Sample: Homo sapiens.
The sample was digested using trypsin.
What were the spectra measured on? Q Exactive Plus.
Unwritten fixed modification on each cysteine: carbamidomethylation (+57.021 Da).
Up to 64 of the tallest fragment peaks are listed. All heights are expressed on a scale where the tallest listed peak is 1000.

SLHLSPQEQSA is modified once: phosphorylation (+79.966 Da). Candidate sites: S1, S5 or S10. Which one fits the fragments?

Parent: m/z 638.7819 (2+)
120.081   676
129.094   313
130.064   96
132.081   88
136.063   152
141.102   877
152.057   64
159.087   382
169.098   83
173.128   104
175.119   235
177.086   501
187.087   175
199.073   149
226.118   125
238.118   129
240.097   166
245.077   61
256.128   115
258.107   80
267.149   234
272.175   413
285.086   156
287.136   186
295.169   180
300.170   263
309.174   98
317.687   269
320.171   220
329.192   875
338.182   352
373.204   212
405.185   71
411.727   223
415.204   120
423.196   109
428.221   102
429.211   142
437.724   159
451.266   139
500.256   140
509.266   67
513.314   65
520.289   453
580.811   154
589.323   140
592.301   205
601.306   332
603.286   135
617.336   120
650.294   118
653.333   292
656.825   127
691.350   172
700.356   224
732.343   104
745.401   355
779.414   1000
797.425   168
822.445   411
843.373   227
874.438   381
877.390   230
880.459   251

S5, not S1, is consistent with b3 at 338.182 and b4 at 451.266. What is seen for y2 at 177.086 and b7 at 843.373 fits S5 and does not fit S10. The site is S5, and the peptide is written SLHLS(+79.97)PQEQSA.

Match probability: 99%
Labelled peaks: a2 at 173.128 | y2 at 177.086 | y3-18 at 287.136 | b6-98^2+ at 309.174 | b3-18 at 320.171 | b3 at 338.182 | b7-98^2+ at 373.204 | b8-98^2+ at 437.724 | b4 at 451.266 | b5-98 at 520.289 | b6-98 at 617.336 | b7-98 at 745.401 | b7 at 843.373 | b8-98 at 874.438